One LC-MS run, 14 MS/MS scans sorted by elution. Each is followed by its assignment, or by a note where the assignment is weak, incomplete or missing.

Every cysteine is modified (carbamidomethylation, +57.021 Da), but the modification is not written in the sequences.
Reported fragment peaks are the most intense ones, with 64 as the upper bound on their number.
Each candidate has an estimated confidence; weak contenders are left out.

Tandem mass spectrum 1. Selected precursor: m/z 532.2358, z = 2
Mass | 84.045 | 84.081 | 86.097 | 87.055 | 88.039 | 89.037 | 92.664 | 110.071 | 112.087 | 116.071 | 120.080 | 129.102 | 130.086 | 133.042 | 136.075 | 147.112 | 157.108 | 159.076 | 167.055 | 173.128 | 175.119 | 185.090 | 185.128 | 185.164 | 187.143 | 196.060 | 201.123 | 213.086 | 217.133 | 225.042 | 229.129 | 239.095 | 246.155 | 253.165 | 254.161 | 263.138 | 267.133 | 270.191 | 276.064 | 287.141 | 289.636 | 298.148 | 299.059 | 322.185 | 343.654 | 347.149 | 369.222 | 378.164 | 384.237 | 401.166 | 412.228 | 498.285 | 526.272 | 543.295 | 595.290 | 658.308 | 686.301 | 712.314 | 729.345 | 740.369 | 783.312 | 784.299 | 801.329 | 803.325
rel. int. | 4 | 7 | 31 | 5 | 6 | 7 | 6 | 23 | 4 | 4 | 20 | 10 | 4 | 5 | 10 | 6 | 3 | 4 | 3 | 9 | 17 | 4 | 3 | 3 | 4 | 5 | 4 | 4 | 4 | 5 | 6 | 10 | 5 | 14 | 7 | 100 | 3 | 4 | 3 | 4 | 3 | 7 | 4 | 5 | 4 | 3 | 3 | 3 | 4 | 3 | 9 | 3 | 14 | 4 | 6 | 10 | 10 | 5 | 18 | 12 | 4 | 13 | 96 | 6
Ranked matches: {"RPSANCDPF": 0.98}
Fragment assignments: 263.138 y2, 378.164 y3, 254.161 b2, 412.228 b4, 526.272 b5, 686.301 b6, 343.654 b6++, 801.329 b7, 401.166 b7++, 783.312 b7-H2O, 784.299 b7-NH3, 384.237 a4, 658.308 a6, 159.076 internal SA, 185.090 internal PS, 213.086 internal DP, 276.064 internal CD, 87.055 Imm-N, 88.039 Imm-D, 112.087 Imm-R-NH3, 120.080 Imm-F, 133.042 Imm-C(cam)

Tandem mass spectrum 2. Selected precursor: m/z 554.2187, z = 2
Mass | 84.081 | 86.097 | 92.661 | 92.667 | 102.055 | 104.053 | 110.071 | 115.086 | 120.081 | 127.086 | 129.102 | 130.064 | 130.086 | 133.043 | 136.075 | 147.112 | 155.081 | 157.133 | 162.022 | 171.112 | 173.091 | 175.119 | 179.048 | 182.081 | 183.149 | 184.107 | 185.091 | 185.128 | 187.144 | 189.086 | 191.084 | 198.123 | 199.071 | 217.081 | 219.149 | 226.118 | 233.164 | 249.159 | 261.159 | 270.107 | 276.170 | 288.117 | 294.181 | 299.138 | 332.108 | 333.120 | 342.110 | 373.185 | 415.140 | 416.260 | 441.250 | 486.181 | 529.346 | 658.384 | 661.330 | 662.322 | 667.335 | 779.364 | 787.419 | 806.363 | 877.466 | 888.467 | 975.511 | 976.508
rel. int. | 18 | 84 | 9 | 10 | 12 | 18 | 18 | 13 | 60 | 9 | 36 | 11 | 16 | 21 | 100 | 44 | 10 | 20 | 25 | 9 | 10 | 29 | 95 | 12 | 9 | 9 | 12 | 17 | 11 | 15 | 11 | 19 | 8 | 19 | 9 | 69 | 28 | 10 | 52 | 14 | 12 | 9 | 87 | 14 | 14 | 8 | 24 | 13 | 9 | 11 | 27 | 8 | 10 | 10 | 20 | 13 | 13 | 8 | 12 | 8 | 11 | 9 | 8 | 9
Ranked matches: {"SEDTAVYYC": 0.98}
Fragment assignments: 179.048 y1, 342.110 y2, 217.081 b2, 332.108 b3, 199.071 b2-H2O, 415.140 b4-H2O, 486.181 b5-H2O, 189.086 a2, 270.107 internal DTA-H2O, 288.117 internal DTA, 102.055 Imm-E, 133.043 Imm-C(cam), 136.075 Imm-Y

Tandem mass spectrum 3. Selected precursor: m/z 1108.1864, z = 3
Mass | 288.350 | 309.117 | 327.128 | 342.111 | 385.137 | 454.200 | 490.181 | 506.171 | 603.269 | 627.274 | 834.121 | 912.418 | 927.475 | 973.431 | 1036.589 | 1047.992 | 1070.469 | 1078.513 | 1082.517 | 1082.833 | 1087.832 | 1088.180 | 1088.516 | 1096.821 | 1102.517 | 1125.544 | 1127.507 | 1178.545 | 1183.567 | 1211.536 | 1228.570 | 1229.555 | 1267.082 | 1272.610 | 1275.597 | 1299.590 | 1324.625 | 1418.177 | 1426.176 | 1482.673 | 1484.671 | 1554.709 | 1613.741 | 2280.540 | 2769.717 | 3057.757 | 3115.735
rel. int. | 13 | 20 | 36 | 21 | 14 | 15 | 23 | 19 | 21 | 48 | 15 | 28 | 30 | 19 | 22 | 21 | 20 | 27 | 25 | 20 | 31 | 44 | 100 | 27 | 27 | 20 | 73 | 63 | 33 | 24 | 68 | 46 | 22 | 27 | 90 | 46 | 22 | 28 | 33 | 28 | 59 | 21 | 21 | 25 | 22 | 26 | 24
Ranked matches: {"QSQQGSR[Deamidated]GQNRPGVQTQGQATGSAWVSSYDR": 0.35, "anything else": 0.65}
Fragment assignments: 627.274 y5, 912.418 y7, 1070.469 y9, 1127.507 y10, 1299.590 y12, 1484.671 y14, 1275.597 y24++, 1426.176 y27++, 1228.570 b11, 1047.992 b20++, 1267.082 y24-NH3++, 327.128 b3-NH3, 454.200 b4-H2O, 1211.536 b11-NH3, 1102.517 prec-NH3+++

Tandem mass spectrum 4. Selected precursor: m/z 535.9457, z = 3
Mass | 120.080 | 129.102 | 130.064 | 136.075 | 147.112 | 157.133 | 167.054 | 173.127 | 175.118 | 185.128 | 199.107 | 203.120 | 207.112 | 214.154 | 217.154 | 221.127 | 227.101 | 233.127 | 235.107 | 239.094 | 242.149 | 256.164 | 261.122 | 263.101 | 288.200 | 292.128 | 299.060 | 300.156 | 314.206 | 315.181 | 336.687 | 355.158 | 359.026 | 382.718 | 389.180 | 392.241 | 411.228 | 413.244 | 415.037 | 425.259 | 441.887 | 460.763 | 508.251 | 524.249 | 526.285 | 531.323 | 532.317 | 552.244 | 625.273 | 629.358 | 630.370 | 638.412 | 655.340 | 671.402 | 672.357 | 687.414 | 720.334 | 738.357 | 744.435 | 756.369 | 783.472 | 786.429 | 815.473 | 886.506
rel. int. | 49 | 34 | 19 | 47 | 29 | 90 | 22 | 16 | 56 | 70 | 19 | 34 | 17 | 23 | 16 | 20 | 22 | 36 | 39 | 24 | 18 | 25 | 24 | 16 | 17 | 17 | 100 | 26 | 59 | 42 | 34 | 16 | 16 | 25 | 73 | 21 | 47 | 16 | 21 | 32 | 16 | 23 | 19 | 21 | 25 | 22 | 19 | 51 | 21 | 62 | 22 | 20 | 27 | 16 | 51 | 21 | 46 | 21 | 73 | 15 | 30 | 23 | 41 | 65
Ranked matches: {"PYQYPALTPEQK[Carbamyl]K": 0.85, "anything else": 0.15}
Fragment assignments: 147.112 y1, 672.357 y5, 336.687 y5++, 886.506 y7, 261.122 b2, 389.180 b3, 552.244 b4, 720.334 b6, 129.102 y1-H2O, 655.340 y5-NH3, 233.127 a2, 524.249 a4, 355.158 internal PEQ, 136.075 Imm-Y

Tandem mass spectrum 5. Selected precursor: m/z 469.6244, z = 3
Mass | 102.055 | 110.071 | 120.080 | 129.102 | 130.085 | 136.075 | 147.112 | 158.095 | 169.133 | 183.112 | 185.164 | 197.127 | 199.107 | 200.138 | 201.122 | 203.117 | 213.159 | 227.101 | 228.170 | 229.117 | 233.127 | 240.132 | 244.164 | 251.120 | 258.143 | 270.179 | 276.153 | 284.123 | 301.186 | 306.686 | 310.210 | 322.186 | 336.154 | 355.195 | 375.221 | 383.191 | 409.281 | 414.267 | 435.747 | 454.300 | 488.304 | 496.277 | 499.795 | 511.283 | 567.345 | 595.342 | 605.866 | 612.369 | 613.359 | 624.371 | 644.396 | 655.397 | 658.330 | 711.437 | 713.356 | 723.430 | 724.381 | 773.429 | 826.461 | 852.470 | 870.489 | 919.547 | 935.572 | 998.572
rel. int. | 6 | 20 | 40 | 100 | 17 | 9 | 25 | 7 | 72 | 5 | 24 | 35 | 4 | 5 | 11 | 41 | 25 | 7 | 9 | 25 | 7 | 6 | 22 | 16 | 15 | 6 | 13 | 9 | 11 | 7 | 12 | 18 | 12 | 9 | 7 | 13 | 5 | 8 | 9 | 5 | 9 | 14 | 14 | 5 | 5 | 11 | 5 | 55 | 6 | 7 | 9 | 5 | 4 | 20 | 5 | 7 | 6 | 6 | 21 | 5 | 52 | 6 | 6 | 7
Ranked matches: {"PVLVKPEGVLVEK": 0.99}
Fragment assignments: 147.112 y1, 276.153 y2, 375.221 y3, 488.304 y4, 644.396 y6, 773.429 y7, 870.489 y8, 435.747 y8++, 998.572 y9, 499.795 y9++, 605.866 y11++, 655.397 y12++, 197.127 b2, 310.210 b3, 409.281 b4, 919.547 b9, 129.102 y1-H2O, 130.085 y1-NH3, 258.143 y2-H2O, 852.470 y8-H2O, 169.133 a2, 270.179 internal GVL, 284.123 internal PEG, 355.195 internal KPE, 383.191 internal PEGV, 496.277 internal PEGVL, 595.342 internal PEGVLV, 102.055 Imm-E

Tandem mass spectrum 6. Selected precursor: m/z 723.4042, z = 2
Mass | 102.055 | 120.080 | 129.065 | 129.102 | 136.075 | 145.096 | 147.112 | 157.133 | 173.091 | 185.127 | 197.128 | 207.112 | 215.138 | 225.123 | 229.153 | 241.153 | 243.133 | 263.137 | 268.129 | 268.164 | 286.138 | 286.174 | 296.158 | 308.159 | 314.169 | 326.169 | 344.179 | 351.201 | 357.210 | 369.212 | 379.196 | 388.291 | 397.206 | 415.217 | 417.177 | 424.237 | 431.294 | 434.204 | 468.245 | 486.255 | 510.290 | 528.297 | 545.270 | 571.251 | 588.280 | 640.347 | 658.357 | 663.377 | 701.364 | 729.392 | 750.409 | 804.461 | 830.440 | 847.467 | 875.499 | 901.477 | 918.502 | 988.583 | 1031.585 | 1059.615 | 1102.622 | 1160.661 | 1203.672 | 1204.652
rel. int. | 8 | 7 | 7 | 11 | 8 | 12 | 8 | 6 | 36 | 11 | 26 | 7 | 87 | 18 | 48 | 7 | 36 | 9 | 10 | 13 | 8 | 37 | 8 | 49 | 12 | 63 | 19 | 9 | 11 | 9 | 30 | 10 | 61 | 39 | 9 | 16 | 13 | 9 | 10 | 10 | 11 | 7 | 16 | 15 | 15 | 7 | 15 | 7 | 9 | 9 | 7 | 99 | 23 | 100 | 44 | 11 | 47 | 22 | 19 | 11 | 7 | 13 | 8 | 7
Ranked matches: {"EITALAPSTMK[Carbamyl]IK": 0.80, "EITALAPSTMKIK[Carbamyl]": 0.10}
Fragment assignments for the leading candidate: 147.112 y1, 431.294 y3, 663.377 y5, 750.409 y6, 847.467 y7, 424.237 y7++, 918.502 y8, 1031.585 y9, 1102.622 y10, 1203.672 y11, 243.133 b2, 344.179 b3, 415.217 b4, 528.297 b5, 129.102 y1-H2O, 830.440 y7-NH3, 901.477 y8-NH3, 225.123 b2-H2O, 326.169 b3-H2O, 397.206 b4-H2O, 510.290 b5-H2O, 102.055 a1, 215.138 a2, 145.096 internal TA-CO, 157.133 internal AL-CO, 173.091 internal TA, 185.127 internal AL, 268.129 internal PST-H2O, 268.164 internal ITA-H2O, 286.138 internal PST, 286.174 internal ITA, 357.210 internal TALA, 369.212 internal LAPS, 417.177 internal PSTM, 588.280 internal PSTMK[Carbamyl], 701.364 internal PSTMK[Carbamyl]I

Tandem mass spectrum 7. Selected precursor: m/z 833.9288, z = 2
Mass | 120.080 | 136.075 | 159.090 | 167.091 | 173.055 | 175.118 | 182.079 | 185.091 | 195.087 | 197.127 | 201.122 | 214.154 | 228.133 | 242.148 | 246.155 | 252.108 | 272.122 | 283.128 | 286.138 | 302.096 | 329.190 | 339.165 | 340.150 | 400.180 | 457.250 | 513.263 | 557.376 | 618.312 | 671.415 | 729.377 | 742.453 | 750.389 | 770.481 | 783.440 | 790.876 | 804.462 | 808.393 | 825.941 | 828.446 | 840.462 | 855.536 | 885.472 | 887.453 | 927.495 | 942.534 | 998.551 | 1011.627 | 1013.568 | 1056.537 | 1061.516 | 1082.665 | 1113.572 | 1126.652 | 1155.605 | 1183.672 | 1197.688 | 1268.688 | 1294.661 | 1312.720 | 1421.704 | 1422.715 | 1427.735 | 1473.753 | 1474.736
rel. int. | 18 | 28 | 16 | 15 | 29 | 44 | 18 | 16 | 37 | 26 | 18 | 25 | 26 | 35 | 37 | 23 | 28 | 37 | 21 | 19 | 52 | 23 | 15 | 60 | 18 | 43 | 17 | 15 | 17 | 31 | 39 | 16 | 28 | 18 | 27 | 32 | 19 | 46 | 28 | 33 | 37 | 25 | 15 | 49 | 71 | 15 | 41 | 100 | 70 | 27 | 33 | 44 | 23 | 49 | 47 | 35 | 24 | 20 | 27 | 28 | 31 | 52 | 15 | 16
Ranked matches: {"KEDVGTVVGIDLGTTY": 0.90}
Fragment assignments: 182.079 y1, 283.128 y2, 729.377 b7, 828.446 b8, 885.472 b9, 998.551 b10, 1113.572 b11, 136.075 Imm-Y

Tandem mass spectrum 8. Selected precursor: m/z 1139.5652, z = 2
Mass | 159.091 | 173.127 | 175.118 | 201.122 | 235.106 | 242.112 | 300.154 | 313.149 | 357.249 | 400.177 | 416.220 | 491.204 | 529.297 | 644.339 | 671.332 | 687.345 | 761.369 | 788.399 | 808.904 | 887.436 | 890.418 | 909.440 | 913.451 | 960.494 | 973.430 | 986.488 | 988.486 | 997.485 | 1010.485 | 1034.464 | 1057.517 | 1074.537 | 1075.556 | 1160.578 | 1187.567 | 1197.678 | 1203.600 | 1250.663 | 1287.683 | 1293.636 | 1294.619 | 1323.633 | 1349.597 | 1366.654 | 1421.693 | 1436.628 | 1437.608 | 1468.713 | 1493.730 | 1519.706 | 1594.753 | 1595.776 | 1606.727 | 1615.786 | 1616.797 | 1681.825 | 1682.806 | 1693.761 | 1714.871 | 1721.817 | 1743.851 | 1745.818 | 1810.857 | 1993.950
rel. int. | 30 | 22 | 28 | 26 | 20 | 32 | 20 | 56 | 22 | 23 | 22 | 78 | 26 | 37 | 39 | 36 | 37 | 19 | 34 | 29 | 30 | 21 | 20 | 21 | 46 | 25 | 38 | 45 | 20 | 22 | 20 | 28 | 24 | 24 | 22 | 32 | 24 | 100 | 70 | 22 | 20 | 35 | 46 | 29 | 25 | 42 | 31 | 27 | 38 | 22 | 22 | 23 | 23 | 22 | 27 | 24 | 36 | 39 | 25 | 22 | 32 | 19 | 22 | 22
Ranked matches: {"AAVPSGASTGIYEALELR[Deamidated]DNDK": 0.35, "anything else": 0.65}
Fragment assignments: 491.204 y4, 761.369 y6, 890.418 y7, 1074.537 y9, 1203.600 y10, 1366.654 y11, 1075.556 b12, 986.488 y8-NH3, 1349.597 y11-NH3, 1519.706 y13-NH3, 1010.485 y19-NH3++, 1057.517 b12-H2O

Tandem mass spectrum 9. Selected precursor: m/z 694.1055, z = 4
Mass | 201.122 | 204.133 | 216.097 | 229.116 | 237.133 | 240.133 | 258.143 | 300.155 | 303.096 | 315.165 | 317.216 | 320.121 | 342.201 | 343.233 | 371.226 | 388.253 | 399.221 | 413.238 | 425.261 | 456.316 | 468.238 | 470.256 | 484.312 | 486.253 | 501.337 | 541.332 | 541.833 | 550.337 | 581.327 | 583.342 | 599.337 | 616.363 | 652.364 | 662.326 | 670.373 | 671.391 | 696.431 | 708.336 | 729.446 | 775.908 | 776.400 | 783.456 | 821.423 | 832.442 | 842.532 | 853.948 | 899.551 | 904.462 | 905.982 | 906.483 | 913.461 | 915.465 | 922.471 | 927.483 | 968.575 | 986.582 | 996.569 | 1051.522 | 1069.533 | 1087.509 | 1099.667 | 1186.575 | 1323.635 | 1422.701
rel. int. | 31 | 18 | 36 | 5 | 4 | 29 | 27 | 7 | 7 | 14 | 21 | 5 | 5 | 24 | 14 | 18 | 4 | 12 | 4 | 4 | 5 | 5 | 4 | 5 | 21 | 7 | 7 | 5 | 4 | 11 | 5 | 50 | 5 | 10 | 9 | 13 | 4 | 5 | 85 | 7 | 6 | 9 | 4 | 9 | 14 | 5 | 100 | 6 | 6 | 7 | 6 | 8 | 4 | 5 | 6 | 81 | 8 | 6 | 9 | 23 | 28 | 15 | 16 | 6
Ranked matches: no confident match

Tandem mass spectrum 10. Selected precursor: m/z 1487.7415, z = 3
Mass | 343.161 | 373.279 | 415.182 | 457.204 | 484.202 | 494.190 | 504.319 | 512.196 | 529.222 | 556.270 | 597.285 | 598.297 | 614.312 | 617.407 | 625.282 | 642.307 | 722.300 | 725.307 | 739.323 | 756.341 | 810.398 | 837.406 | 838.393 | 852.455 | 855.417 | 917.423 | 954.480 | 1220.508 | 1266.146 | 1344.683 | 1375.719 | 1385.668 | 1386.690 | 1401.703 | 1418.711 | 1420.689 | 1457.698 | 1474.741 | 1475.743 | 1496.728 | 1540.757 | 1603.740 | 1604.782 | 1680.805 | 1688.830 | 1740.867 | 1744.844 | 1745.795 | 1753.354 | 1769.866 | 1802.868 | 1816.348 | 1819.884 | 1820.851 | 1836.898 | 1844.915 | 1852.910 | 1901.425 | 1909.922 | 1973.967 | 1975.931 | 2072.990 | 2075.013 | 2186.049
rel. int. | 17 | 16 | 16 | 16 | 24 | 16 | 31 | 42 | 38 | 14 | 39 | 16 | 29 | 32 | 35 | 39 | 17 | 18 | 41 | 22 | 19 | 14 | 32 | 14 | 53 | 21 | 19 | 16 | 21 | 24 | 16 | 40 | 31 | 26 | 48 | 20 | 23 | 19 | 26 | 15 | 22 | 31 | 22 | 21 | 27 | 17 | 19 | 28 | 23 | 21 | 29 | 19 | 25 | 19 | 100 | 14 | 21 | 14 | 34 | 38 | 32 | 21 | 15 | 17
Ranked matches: {"LGEDNINVVEGNEQFIS[Formyl]ASKSIVH[Oxidation]PSYNSNTLNNDIMLIK": 0.35, "anything else": 0.65}
Fragment assignments: 373.279 y3, 504.319 y4, 617.407 y5, 1375.719 y12, 1836.898 y16, 1475.743 y26++, 415.182 b4, 529.222 b5, 642.307 b6, 756.341 b7, 855.417 b8, 954.480 b9, 1819.884 y16-NH3, 1680.805 y30-H2O++, 1844.915 y33-NH3++, 1901.425 y34-H2O++, 2072.990 y37-NH3++, 512.196 b5-NH3, 625.282 b6-NH3, 739.323 b7-NH3, 837.406 b8-H2O, 838.393 b8-NH3, 614.312 a6, 343.161 internal DNI, 457.204 internal DNIN

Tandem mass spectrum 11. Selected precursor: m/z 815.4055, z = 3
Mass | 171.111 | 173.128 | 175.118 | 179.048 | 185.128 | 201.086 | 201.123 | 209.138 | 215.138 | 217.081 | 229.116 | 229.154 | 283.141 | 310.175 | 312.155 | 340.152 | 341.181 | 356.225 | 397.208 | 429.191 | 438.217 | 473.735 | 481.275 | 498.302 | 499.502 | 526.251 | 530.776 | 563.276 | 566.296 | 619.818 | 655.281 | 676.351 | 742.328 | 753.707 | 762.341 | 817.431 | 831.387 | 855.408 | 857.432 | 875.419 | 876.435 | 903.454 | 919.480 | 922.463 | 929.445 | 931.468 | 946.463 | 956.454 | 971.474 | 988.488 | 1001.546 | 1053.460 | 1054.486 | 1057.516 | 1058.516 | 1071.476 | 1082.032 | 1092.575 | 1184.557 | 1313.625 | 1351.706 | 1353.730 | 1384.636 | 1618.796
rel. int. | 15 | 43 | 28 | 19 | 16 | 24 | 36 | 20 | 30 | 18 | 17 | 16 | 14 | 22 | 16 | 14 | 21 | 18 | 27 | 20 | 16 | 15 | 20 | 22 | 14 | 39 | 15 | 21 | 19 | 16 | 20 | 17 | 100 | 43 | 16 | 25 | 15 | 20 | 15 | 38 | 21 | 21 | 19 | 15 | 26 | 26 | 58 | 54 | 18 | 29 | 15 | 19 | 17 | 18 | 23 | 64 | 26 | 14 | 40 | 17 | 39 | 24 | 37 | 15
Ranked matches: {"LAKTAFDEAIAELDTLSEESYK": 0.99}
Fragment assignments: 310.175 y2, 397.208 y3, 526.251 y4, 655.281 y5, 742.328 y6, 855.408 y7, 956.454 y8, 1071.476 y9, 1184.557 y10, 1313.625 y11, 1384.636 y12, 185.128 b2, 876.435 b8, 566.296 b11++, 1053.460 y9-H2O

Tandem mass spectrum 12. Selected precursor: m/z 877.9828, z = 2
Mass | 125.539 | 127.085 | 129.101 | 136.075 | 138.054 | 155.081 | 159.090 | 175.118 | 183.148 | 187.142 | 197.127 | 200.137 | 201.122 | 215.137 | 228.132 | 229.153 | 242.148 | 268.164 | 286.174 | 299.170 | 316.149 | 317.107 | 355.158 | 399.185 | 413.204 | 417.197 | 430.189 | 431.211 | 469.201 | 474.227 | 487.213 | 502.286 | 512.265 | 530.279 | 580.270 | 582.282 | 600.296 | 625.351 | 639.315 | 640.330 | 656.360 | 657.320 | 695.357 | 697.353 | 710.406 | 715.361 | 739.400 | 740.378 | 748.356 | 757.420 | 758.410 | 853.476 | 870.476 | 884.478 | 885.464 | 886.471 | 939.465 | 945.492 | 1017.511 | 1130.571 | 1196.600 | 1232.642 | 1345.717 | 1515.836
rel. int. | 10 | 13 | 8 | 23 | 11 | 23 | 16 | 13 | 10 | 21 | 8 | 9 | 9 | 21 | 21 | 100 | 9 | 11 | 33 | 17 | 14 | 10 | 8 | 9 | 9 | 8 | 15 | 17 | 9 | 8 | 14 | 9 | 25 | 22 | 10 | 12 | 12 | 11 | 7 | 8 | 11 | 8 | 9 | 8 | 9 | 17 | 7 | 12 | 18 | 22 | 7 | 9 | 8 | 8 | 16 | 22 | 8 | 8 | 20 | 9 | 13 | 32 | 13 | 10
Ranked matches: {"TITDVINIGIGGSDLGPL": 0.90}
Fragment assignments: 229.153 y2, 286.174 y3, 715.361 y8, 885.464 y10, 215.137 b2, 431.211 b4, 530.279 b5, 870.476 b8, 268.164 y3-H2O, 640.330 y7-H2O, 697.353 y8-H2O, 197.127 b2-H2O, 413.204 b4-H2O, 512.265 b5-H2O, 625.351 b6-H2O, 739.400 b7-H2O, 740.378 b7-NH3, 187.142 a2, 502.286 a5, 127.085 internal GP-CO, 155.081 internal GP, 200.137 internal IN-CO, 228.132 internal IN, 316.149 internal TDV, 317.107 internal GGSD

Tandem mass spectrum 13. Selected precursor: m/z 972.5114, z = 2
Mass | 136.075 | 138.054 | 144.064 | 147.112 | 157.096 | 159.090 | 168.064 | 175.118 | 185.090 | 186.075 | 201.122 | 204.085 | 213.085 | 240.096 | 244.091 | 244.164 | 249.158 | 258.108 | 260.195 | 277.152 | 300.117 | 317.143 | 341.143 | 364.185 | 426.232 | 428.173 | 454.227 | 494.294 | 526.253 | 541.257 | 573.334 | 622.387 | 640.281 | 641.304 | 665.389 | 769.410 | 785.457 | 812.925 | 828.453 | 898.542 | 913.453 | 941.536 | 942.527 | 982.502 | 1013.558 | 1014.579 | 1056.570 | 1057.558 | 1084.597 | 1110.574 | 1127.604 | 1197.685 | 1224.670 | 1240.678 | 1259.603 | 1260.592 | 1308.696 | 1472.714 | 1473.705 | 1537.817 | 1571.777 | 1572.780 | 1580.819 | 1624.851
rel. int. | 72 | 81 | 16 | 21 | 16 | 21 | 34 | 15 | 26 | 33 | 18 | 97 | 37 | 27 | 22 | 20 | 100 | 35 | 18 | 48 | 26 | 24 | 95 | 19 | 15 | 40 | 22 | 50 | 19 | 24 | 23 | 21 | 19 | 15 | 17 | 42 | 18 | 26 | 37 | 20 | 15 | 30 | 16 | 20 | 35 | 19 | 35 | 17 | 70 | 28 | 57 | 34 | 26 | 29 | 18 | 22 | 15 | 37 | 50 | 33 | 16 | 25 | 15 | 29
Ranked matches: {"YISPDQLADLYK[Carbamyl]SFIK": 0.85, "anything else": 0.15}
Fragment assignments: 147.112 y1, 260.195 y2, 494.294 y4, 665.389 y5, 828.453 y6, 941.536 y7, 1056.570 y8, 1127.604 y9, 1240.678 y10, 1580.819 y13, 277.152 b2, 364.185 b3, 1110.574 y9-NH3, 249.158 a2, 300.117 internal SPD, 341.143 internal PDQ, 428.173 internal SPDQ, 454.227 internal PDQL, 136.075 Imm-Y

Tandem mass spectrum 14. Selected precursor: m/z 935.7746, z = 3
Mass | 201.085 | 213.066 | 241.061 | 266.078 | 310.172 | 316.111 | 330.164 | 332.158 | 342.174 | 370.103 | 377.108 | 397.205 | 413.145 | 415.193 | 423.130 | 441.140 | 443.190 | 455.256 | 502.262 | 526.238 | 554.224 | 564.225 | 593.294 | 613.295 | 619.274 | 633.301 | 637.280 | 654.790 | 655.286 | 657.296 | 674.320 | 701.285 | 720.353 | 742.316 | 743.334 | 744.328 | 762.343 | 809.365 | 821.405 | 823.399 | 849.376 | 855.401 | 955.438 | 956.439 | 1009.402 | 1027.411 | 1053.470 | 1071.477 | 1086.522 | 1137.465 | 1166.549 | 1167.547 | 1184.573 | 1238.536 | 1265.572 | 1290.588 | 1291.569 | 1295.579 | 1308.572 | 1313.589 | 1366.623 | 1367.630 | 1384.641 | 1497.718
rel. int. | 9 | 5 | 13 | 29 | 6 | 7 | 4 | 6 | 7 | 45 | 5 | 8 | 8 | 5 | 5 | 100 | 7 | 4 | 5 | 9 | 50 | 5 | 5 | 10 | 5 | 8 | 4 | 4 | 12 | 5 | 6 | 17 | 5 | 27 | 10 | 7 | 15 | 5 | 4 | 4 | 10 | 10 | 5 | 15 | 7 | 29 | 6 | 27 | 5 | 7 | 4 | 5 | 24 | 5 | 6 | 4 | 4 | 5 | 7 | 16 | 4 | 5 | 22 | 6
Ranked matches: {"ACSLAK[Carbamyl]TAFDEAIAELDTLSEESYK": 0.85, "anything else": 0.15}
Fragment assignments: 310.172 y2, 397.205 y3, 526.238 y4, 655.286 y5, 742.316 y6, 855.401 y7, 956.439 y8, 1071.477 y9, 1184.573 y10, 1313.589 y11, 1384.641 y12, 1497.718 y13, 1367.630 y24++, 674.320 b6, 619.274 b11++, 1308.572 b12, 654.790 b12++, 637.280 y5-H2O, 1053.470 y9-H2O, 1166.549 y10-H2O, 1295.579 y11-H2O, 1366.623 y12-H2O, 657.296 b6-NH3, 415.193 b8-NH3++, 316.111 internal DEA, 330.164 internal LDT, 1167.547 y10-H2O iso1

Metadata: The biological material was derived from Homo sapiens. Sample details: material: saliva. Enzyme: trypsin. MS instrument: Q Exactive | fragmentation: HCD.